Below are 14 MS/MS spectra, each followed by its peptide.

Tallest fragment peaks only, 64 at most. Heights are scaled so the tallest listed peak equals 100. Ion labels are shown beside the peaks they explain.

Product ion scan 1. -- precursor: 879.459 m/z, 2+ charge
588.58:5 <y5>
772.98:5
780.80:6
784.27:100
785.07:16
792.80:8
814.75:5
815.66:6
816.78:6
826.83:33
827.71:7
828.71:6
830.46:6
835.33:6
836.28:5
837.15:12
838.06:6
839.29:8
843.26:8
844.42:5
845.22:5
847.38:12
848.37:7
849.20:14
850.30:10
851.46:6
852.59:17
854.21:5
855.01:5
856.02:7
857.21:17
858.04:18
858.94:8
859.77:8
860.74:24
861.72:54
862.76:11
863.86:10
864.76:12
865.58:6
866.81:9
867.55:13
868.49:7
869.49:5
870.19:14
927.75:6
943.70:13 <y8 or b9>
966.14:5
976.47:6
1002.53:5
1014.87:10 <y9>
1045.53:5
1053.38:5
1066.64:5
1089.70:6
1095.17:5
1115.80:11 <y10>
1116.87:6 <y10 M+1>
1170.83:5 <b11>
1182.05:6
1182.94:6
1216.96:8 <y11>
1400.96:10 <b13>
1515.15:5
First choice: IGIEETTAQNIMVNPK (0.90)
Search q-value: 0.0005
Order not fixed by the main ion series: I1-E5, A8-I11, M12-V13, N14-K16

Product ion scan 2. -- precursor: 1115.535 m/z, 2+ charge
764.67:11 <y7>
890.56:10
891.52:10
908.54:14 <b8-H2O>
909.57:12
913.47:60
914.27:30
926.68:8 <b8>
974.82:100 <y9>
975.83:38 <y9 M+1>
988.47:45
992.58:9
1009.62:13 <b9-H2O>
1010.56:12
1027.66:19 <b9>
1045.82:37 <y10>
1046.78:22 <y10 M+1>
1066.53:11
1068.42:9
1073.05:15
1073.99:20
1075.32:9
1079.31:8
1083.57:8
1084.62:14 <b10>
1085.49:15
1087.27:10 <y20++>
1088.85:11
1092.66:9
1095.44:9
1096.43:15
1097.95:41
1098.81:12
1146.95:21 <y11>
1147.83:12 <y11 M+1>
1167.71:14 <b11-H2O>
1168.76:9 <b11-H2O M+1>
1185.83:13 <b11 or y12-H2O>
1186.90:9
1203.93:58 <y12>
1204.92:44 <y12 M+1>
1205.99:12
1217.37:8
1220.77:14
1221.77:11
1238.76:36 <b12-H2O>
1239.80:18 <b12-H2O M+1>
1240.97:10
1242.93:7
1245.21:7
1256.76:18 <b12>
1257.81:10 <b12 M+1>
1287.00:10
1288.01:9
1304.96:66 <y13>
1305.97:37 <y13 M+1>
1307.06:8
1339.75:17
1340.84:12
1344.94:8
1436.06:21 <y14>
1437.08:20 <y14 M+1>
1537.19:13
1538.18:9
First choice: GNYEETTMTGTAPLFAAQVTK (0.90)
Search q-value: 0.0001
Order not fixed by the main ion series: N2-T7, P13-L14, F15-K21

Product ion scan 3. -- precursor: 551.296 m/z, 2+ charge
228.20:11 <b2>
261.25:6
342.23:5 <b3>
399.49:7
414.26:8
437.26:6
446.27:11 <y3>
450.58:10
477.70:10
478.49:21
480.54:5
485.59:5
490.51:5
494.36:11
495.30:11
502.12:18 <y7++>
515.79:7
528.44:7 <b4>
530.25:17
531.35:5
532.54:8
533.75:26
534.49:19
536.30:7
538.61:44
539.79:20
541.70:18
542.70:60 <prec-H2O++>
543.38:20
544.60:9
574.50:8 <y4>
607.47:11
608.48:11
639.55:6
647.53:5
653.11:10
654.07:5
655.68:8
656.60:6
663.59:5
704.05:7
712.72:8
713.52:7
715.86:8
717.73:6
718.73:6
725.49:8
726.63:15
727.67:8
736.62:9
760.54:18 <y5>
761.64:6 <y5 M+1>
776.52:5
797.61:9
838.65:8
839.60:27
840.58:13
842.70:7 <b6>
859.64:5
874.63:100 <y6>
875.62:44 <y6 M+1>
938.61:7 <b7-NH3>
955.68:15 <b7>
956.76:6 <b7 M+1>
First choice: VQNWQWIK (0.99)
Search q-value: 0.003
Order not fixed by the main ion series: none

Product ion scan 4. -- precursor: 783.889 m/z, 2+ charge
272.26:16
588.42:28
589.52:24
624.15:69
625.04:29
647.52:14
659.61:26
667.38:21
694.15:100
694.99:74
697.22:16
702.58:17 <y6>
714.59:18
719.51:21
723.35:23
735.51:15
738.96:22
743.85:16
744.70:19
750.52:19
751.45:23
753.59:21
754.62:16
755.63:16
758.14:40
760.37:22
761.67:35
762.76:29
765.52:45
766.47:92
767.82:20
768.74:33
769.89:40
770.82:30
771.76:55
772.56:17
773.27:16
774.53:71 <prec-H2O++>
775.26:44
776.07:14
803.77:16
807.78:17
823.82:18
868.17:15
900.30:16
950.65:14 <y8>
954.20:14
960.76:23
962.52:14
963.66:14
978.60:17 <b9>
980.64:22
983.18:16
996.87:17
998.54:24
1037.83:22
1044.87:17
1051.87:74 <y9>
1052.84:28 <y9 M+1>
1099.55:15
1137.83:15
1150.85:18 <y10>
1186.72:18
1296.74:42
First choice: GEETVTM[Oxidation]TITLEAR (0.90)
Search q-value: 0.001
Organism: Selaginella moellendorffii
Order not fixed by the main ion series: G1-T4, M7-T8, T10-R14

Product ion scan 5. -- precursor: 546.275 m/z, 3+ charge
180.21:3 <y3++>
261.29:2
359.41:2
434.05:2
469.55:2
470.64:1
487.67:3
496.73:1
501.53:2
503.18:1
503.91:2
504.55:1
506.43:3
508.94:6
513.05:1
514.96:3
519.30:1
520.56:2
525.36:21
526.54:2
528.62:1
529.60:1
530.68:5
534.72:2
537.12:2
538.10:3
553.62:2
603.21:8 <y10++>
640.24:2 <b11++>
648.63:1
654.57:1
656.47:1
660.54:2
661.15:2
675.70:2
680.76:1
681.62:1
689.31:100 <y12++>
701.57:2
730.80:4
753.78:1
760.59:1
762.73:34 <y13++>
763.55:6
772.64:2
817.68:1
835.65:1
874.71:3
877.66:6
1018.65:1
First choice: IM[Oxidation]GDVNRPTYDAIR (0.99)
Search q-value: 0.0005
Order not fixed by the main ion series: G3-D4, V5-D11, A12-R14

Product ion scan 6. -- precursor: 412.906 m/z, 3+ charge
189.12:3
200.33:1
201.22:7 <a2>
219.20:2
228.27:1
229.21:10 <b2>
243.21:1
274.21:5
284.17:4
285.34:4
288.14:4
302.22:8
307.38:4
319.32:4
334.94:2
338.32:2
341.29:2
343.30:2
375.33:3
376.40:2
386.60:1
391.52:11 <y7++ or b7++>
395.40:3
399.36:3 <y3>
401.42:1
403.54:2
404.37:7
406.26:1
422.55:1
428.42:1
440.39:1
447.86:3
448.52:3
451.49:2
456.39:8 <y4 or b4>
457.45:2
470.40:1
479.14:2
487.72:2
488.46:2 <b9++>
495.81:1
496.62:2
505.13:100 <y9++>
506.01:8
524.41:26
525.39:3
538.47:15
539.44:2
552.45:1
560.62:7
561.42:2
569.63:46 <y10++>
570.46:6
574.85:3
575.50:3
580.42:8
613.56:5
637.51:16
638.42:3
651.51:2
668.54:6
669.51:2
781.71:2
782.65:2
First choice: VENILVIGHSR (0.99)
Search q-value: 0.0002
Order not fixed by the main ion series: N3-G8, S10-R11

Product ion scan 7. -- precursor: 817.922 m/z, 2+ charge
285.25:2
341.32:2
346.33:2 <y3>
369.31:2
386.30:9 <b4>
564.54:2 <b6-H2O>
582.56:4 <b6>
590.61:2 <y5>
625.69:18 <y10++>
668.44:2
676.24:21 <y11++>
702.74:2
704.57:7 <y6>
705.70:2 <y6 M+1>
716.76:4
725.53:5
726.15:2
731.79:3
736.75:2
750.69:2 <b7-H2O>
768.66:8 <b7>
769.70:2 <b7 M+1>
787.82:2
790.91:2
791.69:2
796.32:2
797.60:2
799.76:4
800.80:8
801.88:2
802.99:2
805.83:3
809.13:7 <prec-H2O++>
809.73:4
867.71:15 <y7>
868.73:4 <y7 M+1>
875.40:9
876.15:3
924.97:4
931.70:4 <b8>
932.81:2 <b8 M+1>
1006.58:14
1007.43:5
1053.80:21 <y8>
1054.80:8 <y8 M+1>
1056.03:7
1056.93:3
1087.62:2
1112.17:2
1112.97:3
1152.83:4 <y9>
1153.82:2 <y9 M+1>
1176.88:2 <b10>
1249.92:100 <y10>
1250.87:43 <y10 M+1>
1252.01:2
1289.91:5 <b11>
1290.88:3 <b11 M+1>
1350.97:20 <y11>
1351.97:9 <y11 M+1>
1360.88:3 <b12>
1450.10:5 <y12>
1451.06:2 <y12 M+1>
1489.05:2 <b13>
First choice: GQVTPVWYNMLAQK (0.99)
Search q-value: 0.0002
Order not fixed by the main ion series: G1-Q2

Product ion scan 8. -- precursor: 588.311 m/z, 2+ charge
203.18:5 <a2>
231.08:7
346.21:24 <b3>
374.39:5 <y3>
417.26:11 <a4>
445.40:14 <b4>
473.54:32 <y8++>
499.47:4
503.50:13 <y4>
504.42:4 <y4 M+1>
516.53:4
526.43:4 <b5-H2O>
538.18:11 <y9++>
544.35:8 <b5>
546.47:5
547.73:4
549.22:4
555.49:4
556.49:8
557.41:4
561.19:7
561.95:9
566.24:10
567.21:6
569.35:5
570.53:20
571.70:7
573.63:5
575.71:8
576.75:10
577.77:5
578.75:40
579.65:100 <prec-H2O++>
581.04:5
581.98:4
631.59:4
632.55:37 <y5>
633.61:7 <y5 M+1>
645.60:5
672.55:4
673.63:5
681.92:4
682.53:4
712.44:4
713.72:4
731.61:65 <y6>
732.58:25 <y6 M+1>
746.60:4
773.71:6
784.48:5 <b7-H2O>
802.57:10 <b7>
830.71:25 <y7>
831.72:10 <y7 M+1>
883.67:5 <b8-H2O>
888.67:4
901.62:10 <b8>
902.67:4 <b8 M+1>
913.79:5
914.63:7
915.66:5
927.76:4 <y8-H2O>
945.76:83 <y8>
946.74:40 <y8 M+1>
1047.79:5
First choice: TEDVVEEVKK (0.99)
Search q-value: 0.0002
Order not fixed by the main ion series: none

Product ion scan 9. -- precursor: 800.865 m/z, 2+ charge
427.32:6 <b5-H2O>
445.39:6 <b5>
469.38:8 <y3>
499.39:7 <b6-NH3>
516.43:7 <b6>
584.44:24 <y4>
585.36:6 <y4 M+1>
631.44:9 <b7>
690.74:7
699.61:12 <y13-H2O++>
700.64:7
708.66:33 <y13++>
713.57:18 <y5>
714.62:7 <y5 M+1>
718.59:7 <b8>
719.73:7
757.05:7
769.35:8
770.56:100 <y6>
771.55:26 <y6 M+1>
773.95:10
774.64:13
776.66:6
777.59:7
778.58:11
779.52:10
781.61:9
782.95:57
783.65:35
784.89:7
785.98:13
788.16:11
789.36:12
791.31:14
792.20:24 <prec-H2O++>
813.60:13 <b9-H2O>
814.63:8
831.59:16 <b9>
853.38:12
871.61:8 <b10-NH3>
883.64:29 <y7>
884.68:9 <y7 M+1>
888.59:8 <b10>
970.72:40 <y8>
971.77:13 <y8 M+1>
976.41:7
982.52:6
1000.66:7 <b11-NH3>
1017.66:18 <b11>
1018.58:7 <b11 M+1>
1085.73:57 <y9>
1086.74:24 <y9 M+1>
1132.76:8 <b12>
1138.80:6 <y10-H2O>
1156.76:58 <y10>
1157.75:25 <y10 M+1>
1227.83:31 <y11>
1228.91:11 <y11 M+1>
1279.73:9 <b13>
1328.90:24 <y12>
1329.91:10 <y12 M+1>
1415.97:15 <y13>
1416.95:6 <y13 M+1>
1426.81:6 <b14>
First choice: NASTAADSLGEDFFR (0.99)
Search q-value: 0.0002
Organism: Selaginella moellendorffii
Order not fixed by the main ion series: N1-A2

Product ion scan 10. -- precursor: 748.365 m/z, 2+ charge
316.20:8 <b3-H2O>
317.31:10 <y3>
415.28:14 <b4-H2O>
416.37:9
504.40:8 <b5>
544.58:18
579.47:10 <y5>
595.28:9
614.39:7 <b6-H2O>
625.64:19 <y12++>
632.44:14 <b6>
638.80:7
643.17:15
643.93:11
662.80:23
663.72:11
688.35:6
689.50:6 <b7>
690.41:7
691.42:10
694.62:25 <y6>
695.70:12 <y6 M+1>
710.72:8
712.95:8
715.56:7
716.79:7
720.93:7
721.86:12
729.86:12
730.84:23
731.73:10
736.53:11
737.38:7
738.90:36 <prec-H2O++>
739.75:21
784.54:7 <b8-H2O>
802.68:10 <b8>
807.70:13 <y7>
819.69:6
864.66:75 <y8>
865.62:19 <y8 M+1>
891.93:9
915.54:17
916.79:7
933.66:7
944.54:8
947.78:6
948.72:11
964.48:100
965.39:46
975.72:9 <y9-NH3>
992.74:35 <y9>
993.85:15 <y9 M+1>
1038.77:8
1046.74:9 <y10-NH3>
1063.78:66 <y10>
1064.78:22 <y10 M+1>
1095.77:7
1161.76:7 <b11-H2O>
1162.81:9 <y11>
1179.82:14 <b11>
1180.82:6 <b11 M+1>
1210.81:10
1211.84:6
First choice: DMSVAQGLDYVAAR (0.99)
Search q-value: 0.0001
Order not fixed by the main ion series: D1-M2, Y10-V11, A12-R14

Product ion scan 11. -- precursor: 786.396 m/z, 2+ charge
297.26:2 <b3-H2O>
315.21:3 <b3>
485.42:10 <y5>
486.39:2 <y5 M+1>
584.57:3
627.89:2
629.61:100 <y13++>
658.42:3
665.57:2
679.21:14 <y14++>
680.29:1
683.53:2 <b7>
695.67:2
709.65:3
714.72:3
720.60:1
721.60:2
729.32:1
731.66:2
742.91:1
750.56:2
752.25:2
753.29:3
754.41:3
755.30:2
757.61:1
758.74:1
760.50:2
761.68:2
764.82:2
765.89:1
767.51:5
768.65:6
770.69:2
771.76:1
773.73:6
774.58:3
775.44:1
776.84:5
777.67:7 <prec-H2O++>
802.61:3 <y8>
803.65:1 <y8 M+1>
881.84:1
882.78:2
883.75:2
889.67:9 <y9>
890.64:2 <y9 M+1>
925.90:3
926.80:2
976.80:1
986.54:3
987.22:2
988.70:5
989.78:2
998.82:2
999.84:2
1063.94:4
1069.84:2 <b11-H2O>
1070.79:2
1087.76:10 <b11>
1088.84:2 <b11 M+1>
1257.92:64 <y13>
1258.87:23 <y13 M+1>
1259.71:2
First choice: NTVPGDVSAM[Oxidation]VPGGVR (0.99)
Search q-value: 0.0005
Order not fixed by the main ion series: N1-T2, P4-V7, A9-V11, P12-R16

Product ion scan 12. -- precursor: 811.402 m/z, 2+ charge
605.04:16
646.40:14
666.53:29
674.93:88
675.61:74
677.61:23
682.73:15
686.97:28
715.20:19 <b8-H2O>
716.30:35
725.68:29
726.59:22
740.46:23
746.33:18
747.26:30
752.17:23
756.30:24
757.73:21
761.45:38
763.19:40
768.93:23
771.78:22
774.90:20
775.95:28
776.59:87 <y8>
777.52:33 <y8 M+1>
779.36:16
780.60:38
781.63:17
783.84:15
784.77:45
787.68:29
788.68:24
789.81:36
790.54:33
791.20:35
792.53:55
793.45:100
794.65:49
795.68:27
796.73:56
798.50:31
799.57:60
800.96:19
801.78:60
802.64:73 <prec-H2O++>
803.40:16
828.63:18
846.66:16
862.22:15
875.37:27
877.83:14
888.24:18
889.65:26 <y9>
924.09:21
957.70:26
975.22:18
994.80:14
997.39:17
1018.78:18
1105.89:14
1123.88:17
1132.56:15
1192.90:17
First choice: TPGSSSSELPSSTVTGK (0.90)
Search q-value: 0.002
Order not fixed by the main ion series: T1-E8, P10-K17

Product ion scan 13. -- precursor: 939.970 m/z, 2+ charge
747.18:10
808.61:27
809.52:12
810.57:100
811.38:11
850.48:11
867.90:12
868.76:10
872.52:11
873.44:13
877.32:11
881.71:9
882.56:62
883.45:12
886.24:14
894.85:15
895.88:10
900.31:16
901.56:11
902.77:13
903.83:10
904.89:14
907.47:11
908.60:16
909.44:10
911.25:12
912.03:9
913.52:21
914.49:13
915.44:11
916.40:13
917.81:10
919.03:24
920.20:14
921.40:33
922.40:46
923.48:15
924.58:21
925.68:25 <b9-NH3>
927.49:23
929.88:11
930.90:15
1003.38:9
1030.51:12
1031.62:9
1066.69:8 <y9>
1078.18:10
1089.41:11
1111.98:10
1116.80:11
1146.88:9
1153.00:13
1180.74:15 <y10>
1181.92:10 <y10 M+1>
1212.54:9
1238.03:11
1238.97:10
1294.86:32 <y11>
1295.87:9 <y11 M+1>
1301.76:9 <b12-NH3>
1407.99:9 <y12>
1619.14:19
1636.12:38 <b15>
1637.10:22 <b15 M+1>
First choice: STGILLNNEM[Oxidation]NDFAVPK (0.90)
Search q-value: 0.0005
Order not fixed by the main ion series: S1-L5, E9-V15, P16-K17

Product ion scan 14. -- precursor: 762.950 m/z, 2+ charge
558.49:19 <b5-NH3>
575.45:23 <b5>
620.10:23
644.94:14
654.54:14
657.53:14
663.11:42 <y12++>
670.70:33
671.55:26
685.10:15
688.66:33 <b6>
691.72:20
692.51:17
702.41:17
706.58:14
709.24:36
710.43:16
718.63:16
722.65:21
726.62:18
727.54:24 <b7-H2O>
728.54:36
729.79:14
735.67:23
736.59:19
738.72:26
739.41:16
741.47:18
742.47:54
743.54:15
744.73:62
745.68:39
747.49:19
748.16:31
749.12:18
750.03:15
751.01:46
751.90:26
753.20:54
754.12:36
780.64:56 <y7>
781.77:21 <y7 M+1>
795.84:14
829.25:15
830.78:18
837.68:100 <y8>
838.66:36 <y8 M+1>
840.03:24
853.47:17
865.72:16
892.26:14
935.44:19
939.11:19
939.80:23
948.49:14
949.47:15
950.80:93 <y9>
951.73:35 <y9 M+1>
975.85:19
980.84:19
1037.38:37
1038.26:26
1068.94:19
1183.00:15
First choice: TVFNILGPLLNPAR (0.90)
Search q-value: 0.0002
Order not fixed by the main ion series: T1-V2, F3-I5, P8-R14

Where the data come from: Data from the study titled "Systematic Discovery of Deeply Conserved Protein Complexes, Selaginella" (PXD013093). Sample: Selaginella moellendorffii. The protease here was trypsin. Measured on Orbitrap Fusion Lumos. Fragments were measured at unit resolution, so match them within 0.5 m/z.